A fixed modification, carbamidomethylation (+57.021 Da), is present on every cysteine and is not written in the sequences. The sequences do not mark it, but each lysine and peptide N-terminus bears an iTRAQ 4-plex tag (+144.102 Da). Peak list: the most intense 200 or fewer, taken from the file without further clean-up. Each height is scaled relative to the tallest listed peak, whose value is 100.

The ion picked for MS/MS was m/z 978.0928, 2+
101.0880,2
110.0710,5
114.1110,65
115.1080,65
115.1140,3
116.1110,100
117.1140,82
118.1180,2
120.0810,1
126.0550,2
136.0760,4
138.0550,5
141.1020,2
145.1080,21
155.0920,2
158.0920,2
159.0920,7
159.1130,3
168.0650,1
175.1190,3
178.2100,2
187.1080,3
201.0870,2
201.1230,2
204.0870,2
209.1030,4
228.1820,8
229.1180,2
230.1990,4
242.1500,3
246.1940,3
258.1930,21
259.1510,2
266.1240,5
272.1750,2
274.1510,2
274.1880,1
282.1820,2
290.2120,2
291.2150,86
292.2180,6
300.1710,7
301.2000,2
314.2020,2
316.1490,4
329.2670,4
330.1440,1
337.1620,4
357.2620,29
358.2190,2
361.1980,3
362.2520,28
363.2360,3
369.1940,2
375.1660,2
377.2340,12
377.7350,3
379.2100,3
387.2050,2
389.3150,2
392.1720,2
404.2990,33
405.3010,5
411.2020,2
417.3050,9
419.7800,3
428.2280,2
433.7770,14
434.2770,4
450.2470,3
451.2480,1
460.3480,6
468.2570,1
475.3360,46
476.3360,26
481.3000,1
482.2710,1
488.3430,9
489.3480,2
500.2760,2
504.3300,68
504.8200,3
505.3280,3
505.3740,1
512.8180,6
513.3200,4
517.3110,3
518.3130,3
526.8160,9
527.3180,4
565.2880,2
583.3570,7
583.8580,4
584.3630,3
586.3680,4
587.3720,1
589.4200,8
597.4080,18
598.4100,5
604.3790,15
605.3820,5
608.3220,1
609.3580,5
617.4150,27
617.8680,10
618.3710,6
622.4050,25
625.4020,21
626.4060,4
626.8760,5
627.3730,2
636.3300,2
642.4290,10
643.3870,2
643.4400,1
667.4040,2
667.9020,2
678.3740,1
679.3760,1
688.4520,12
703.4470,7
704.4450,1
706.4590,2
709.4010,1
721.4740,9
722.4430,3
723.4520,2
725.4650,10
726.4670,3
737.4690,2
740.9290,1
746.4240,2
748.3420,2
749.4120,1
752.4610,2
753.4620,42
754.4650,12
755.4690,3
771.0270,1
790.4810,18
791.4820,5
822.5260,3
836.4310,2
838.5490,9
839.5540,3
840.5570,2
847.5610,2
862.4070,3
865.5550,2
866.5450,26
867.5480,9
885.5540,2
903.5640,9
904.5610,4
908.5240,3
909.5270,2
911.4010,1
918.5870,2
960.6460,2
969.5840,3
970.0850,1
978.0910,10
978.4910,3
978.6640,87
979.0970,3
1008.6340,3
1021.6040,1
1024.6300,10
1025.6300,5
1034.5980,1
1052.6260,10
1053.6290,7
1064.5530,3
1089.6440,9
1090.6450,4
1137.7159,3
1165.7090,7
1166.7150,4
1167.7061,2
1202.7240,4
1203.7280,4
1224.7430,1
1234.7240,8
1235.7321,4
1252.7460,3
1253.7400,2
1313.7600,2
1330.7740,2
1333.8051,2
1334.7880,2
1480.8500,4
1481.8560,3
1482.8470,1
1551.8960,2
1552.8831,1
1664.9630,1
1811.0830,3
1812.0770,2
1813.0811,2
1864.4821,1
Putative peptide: KAHQLWLSVEALK
Estimated probability: 99%
Modified residues: only the fixed ones
Elemental formula: C83[13C]9H151N22[15N]3O21
Order taken from the database: none
Annotated peaks: 110.0710 [immonium H]; 114.1110 [reporter ion]; 115.1080 [reporter ion]; 115.1140 [reporter ion]; 116.1110 [reporter ion]; 117.1140 [reporter ion]; 118.1180 [reporter ion iso1]; 145.1080 [whole tag]; 159.0920 [immonium W]; 159.1130 [SV-CO internal]; 187.1080 [SV internal]; 201.0870 [EA internal]; 201.1230 [LS internal]; 209.1030 [AH internal]; 229.1180 [VE internal]; 242.1500 [QL internal]; 266.1240 [HQ internal]; 272.1750 [LW-CO internal]; 274.1880 [y1-NH3]; 291.2150 [y1]; 292.2180 [y1 iso1]; 300.1710 [LW internal]; 316.1490 [SVE internal]; 337.1620 [AHQ internal]; 369.1940 [WLS-H2O internal]; 379.2100 [HQL internal]; 387.2050 [WLS internal]; 389.3150 [a1]; 404.2990 [y2]; 405.3010 [y2 iso1]; 417.3050 [b1]; 428.2280 [QLW internal]; 450.2470 [AHQL internal]; 451.2480 [AHQL internal iso1]; 460.3480 [a2]; 475.3360 [y3]; 476.3360 [y3 iso1]; 488.3430 [b2]; 489.3480 [b2 iso1]; 526.8160 [b6++]; 527.3180 [b6++ iso1]; 565.2880 [HQLW internal]; 583.3570 [b7++]; 583.8580 [b7++ iso1]; 584.3630 [b7++ iso2]; 586.3680 [y4-H2O]; 587.3720 [y4-H2O iso1]; 597.4080 [a3]; 598.4100 [a3 iso1]; 604.3790 [y4]; 605.3820 [y4 iso1]; 617.8680 [b8-H2O++]; 618.3710 [b8-H2O++ iso1]; 625.4020 [b3]; 626.4060 [b3 iso1]; 626.8760 [b8++]; 627.3730 [b8++ iso1]; 667.4040 [b9-H2O++]; 667.9020 [b9-H2O++ iso1]; 703.4470 [y5]; 704.4450 [y5 iso1]; 725.4650 [a4]; 726.4670 [a4 iso1]; 740.9290 [b10++]; 753.4620 [b4]; 754.4650 [b4 iso1]; 755.4690 [b4 iso2]; 790.4810 [y6]; 791.4820 [y6 iso1]; 838.5490 [a5]; 839.5540 [a5 iso1]; 840.5570 [a5 iso2]; 866.5450 [b5]; 867.5480 [b5 iso1]; 885.5540 [y7-H2O]; 903.5640 [y7]; 904.5610 [y7 iso1]; 969.5840 [prec-NH3++]; 970.0850 [prec-NH3++ iso1]; 978.0910 [prec++]; 1024.6300 [a6]; 1025.6300 [a6 iso1]; 1052.6260 [b6]; 1053.6290 [b6 iso1]; 1089.6440 [y8]; 1090.6450 [y8 iso1]; 1137.7159 [a7]; 1165.7090 [b7]; 1166.7150 [b7 iso1]; 1202.7240 [y9]; 1203.7280 [y9 iso1]; 1224.7430 [a8]; 1234.7240 [b8-H2O]; 1235.7321 [b8-H2O iso1]; 1252.7460 [b8]; 1253.7400 [b8 iso1]; 1313.7600 [y10-NH3]; 1330.7740 [y10]; 1333.8051 [b9-H2O]; 1334.7880 [b9-NH3]; 1480.8500 [b10]; 1481.8560 [b10 iso1]; 1482.8470 [b10 iso2]; 1551.8960 [b11]; 1664.9630 [b12]

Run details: Taxonomy: Mus musculus. Experimental condition: material: sperm; itraq mix: Cmtm4 knockout and wild type. Protease for the digest: trypsin. Spectrometer: Q Exactive.